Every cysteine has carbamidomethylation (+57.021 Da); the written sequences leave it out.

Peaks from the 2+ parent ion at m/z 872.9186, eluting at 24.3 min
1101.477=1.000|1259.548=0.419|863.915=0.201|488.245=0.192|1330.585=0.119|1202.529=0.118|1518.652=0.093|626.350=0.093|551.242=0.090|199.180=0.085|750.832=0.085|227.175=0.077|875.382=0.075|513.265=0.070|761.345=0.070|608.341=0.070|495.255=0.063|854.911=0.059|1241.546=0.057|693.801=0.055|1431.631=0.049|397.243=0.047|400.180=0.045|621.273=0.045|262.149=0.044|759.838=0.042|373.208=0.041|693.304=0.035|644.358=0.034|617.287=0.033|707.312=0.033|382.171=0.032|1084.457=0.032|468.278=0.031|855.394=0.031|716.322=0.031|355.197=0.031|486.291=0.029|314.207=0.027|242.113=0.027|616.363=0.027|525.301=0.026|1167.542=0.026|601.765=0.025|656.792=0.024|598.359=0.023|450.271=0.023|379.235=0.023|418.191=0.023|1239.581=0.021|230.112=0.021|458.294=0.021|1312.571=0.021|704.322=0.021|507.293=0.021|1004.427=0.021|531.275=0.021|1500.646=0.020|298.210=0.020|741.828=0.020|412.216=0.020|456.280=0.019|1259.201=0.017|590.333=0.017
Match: LLSTAGTPENGSEPESR 0.99
Elemental formula: C71H117N21O30; Monoisotopic mass: 1743.8275 Da; Mass error: -2.8 ppm; Matched intensity: 82%; Backbone bonds with an ion: 13 of 16; Neutral mass: 1743.823 Da
Fragment annotation:
199.18	a2
227.18	b2
230.11	int TAG
262.15	y2
314.21	b3
373.21	int LSTA
397.24	b4-18
458.29	a5
468.28	b5-18
486.29	b5
488.25	y4
525.30	b6-18
551.24	y10^2
601.77	y11^2
616.36	a7
617.29	y5
621.27	y12-18^2
626.35	b7-18
644.36	b7
656.79	y13-18^2
704.32	y6
707.31	y14-18^2
716.32	y14^2
750.83	y15-18^2
759.84	y15^2
761.35	y7
863.92	parent-18^2
875.38	y8
1004.43	y9
1084.46	y10-17
1101.48	y10
1202.53	y11
1239.58	b13-18
1241.55	y12-18
1259.55	y12
1312.57	y13-18
1330.59	y13
1431.63	y14
1500.65	y15-18
1518.65	y15

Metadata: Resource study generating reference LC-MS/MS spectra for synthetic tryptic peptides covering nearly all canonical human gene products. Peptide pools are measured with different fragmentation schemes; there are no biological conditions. Ions fragmented via HCD. Material: synthetic peptides.